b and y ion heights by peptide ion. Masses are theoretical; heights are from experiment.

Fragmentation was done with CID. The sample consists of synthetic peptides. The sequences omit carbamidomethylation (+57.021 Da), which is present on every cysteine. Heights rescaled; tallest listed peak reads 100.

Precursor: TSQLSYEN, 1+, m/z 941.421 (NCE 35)
[
317.15 4.17 = b3
425.17 4.17 = y3
430.23 9.38 = b4
512.20 16.66 = y4
517.26 14.59 = b5
625.28 18.75 = y5
680.33 39.58 = b6
753.34 20.84 = y6
809.37 100.00 = b7
840.37 2.08 = y7
]

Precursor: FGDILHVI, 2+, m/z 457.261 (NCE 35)
[
132.10 8.00 = y1
205.10 40.99 = b2
231.17 20.00 = y2
241.16 2.00 = y4 2+
297.70 5.00 = y5 2+
320.12 56.01 = b3
342.18 18.01 = b6 2+
355.22 7.00 = y6 2+
368.23 49.00 = y3
383.73 11.00 = y7 2+
391.71 71.00 = b7 2+
433.21 54.00 = b4
481.31 100.00 = y4
546.29 18.01 = b5
594.40 41.99 = y5
683.35 29.00 = b6
709.42 87.01 = y6
766.45 54.00 = y7
782.42 47.00 = b7
]

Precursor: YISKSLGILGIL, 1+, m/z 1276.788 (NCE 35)
[
692.40 5.00 = b6
749.42 3.00 = b7
785.51 2.00 = y8
862.50 21.00 = b8
913.61 3.00 = y9
975.59 31.01 = b9
1000.64 6.00 = y10
1032.61 17.00 = b10
1145.69 100.00 = b11
]

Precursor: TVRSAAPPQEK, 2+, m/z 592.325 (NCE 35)
[
258.15 13.00 = b5 2+
276.16 9.00 = y2
342.20 9.00 = b7 2+
357.22 8.00 = b3
390.72 6.00 = b8 2+
404.21 2.00 = y3
414.22 2.00 = y8 2+
444.26 1.00 = b4
454.75 10.00 = b9 2+
492.27 6.00 = y9 2+
501.27 23.00 = y4
515.29 17.00 = b5
519.27 13.00 = b10 2+
541.80 14.00 = y10 2+
586.33 100.00 = b6
598.32 28.00 = y5
669.36 8.00 = y6
683.38 18.99 = b7
740.39 4.00 = y7
780.44 4.00 = b8
827.43 8.00 = y8
908.49 32.01 = b9
983.53 3.00 = y9
1037.54 27.00 = b10
]

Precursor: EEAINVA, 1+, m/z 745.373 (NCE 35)
[
303.17 4.00 = y3
330.13 3.00 = b3
416.25 4.00 = y4
443.21 6.00 = b4
487.29 4.00 = y5
557.26 10.00 = b5
656.33 100.00 = b6
]

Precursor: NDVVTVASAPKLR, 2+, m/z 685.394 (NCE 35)
[
230.08 6.10 = b2
329.15 39.01 = b3
371.73 6.10 = y7 2+
421.27 2.44 = y8 2+
428.21 10.97 = b4
471.79 20.73 = y9 2+
513.35 47.56 = y4
521.32 25.61 = y10 2+
529.26 10.97 = b5
570.86 37.79 = y11 2+
584.39 30.49 = y5
598.34 6.10 = b12 2+
628.33 13.42 = b6
671.42 43.90 = y6
699.37 3.66 = b7
742.46 100.00 = y7
786.40 3.66 = b8
841.53 36.60 = y8
857.44 2.44 = b9
942.57 73.19 = y9
1041.64 35.38 = y10
1140.71 3.66 = y11
1195.67 3.66 = b12
]

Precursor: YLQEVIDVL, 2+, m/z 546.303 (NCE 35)
[
231.17 5.13 = y2
277.15 5.13 = b2
346.20 38.48 = y3
405.21 3.85 = b3
459.28 32.06 = y4
534.26 7.69 = b4
633.32 30.78 = b5
687.39 3.85 = y6
746.41 100.00 = b6
815.45 3.85 = y7
861.44 11.55 = b7
960.50 58.99 = b8
]

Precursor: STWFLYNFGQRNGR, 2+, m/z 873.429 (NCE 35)
[
346.18 50.00 = y3
375.17 72.22 = b3
417.72 16.66 = y7 2+
474.74 22.22 = y8 2+
502.28 33.33 = y4
522.23 27.78 = b4
556.27 27.78 = y9 2+
612.82 38.89 = y10 2+
630.34 22.22 = y5
635.32 38.89 = b5
686.35 83.35 = y11 2+
687.36 44.43 = y6
700.84 44.43 = b11 2+
757.86 22.22 = b12 2+
779.39 83.35 = y12 2+
786.37 22.22 = b13 2+
798.38 44.43 = b6
829.91 66.65 = y13 2+
834.43 100.00 = y7
912.43 11.11 = b7
948.48 44.43 = y8
1059.49 22.22 = b8
1111.54 27.78 = y9
1224.62 11.11 = y10
1371.69 11.11 = y11
1400.67 27.78 = b11
1514.72 5.55 = b12
1571.74 38.89 = b13
]

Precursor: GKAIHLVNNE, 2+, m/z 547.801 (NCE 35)
[
186.12 8.00 = b2
257.16 4.00 = b3
262.10 22.00 = y2
360.23 5.00 = b7 2+
370.24 35.01 = b4
376.15 42.99 = y3
417.25 7.00 = b8 2+
455.24 2.00 = y8 2+
474.27 93.02 = b9 2+
475.21 26.00 = y4
507.30 52.98 = b5
519.29 10.00 = y9 2+
588.30 18.01 = y5
620.39 50.98 = b6
719.46 100.00 = b7
725.36 64.01 = y6
833.50 30.00 = b8
838.44 7.00 = y7
909.48 25.00 = y8
947.54 7.00 = b9
]

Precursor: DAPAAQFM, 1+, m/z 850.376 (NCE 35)
[
297.13 1.00 = y2
355.16 2.00 = b4
425.19 6.00 = y3
426.20 7.00 = b5
496.22 3.00 = y4
554.26 23.00 = b6
567.26 2.00 = y5
664.31 100.00 = y6
701.33 54.98 = b7
735.35 2.00 = y7
]

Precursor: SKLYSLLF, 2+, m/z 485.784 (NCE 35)
[
166.09 33.01 = y1
216.13 11.00 = b2
279.17 25.00 = y2
329.22 6.00 = b3
392.25 3.00 = y3
403.24 17.00 = b7 2+
442.27 7.00 = y7 2+
479.29 32.01 = y4
492.28 23.00 = b4
579.31 6.00 = b5
642.35 8.00 = y5
692.40 25.00 = b6
755.43 17.00 = y6
805.48 100.00 = b7
]

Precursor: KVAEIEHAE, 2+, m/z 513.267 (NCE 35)
[
148.06 1.00 = y1
219.10 17.00 = y2
228.17 10.00 = b2
243.10 1.00 = y4 2+
299.21 4.00 = b3
299.65 1.00 = y5 2+
356.16 16.00 = y3
399.69 2.00 = y7 2+
404.22 100.00 = b7 2+
428.25 10.00 = b4
439.74 91.99 = b8 2+
449.22 18.01 = y8 2+
485.20 25.00 = y4
541.33 17.00 = b5
598.28 22.00 = y5
670.38 17.00 = b6
727.33 15.00 = y6
798.36 96.00 = y7
807.44 31.01 = b7
878.47 5.00 = b8
897.43 64.99 = y8
]